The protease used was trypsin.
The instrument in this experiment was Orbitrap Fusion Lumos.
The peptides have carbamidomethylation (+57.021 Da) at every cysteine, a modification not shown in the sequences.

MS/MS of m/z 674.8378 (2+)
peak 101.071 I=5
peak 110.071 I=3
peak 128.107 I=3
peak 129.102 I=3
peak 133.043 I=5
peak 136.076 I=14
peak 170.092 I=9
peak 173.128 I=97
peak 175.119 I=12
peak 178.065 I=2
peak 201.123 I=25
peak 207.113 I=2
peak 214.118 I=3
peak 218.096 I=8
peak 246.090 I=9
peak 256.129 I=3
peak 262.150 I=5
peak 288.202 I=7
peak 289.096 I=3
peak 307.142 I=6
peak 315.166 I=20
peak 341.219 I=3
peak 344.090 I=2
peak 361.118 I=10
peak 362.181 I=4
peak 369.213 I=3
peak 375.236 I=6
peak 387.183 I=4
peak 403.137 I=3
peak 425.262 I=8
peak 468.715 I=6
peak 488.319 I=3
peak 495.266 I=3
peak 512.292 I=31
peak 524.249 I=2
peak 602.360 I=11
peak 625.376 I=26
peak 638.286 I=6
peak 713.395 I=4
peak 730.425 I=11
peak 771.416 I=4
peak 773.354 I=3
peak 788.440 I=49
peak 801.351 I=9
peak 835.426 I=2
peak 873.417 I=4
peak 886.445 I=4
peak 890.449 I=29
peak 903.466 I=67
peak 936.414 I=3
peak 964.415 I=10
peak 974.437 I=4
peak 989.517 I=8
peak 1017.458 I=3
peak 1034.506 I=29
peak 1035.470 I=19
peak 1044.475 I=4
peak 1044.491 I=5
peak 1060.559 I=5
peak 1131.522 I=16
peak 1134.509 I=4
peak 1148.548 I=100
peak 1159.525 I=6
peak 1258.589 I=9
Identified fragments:
  175.119 y1
  288.202 y2
  425.262 y3
  512.292 y4
  625.376 y5
  788.440 y6
  903.466 y7
  1034.506 y8
  1148.548 y9
  201.123 b2
  315.166 b3
  495.266 y4-NH3
  771.416 y6-NH3
  886.445 y7-NH3
  1131.522 y9-NH3
  173.128 a2
  214.118 internal VN
  218.096 internal NM-CO
  246.090 internal NM
  361.118 internal NMD
  110.071 imm(H)
  136.076 imm(Y)
Best candidate: TVNMDYLSHIR (high, 99%)
Elemental formula: C58H93N17O18S
Calculated monoisotopic mass: 1347.6605 Da
Mass error: +0.4 ppm
Share of listed intensity explained: 69%
Cleavages seen: 9 of 10
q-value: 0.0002
Neutral mass: 1347.661 Da
Residues the ladder does not order: T1-V2
Probably mixed in: ATVDHNYYAVCQNLLSR/3 at m/z 675.33, with y2 262.150, y3 375.236, y4 488.319, b5 524.249, y5 602.360, b6 638.286, b7 801.351, y7 890.449, b8 964.415, y8 989.517, y9 1060.559